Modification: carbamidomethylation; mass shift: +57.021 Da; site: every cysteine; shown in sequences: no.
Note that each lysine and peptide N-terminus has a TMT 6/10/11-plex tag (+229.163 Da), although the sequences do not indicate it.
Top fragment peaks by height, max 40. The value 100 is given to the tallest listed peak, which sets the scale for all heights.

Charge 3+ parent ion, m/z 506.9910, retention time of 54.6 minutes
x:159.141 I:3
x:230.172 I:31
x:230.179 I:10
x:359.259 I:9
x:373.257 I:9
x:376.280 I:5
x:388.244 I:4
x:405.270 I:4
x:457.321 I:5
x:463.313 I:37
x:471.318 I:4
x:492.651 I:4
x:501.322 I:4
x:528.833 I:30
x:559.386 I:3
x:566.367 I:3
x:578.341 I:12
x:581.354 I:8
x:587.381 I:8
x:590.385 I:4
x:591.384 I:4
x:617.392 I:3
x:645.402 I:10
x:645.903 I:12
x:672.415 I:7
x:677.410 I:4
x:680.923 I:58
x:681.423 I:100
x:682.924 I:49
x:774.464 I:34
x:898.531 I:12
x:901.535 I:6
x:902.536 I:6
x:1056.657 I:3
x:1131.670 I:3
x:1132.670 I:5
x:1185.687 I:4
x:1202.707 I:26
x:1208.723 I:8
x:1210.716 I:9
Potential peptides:
* GTKPVDSK (prob. 0.99)
PTMs: only the fixed ones; Theoretical neutral mass: 1517.9386 Da; Backbone bonds with an ion: 6 of 7; From protein: Putative cell wall binding repeat 2-containing protein (Dhaf_4483, B8FWI6); Organism: Desulfitobacterium hafniense; Neutral mass: 1517.951 Da; Termini: one end was not made by the enzyme; Order not fixed by the main ion series: G1-T2
Matched peaks:
230.172 whole tag
373.257 b3^2+
376.280 y1
388.244 b2
463.313 y2
471.318 b5^2+
501.322 precursor-NH3^3+
528.833 b6^2+
566.367 y6^2+
578.341 y3
677.410 y4
774.464 y5
1056.657 b6

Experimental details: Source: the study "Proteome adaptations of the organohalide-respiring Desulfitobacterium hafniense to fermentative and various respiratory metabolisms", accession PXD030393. Sample origin: Desulfitobacterium hafniense DCB-2. The sample: strain: DCB-2; material: cells; extract: OFF-Gel peptide fraction; fraction: 11. Protein cleavage by trypsin. For these measurements the instrument was Orbitrap Fusion Lumos and fragmentation was done by HCD.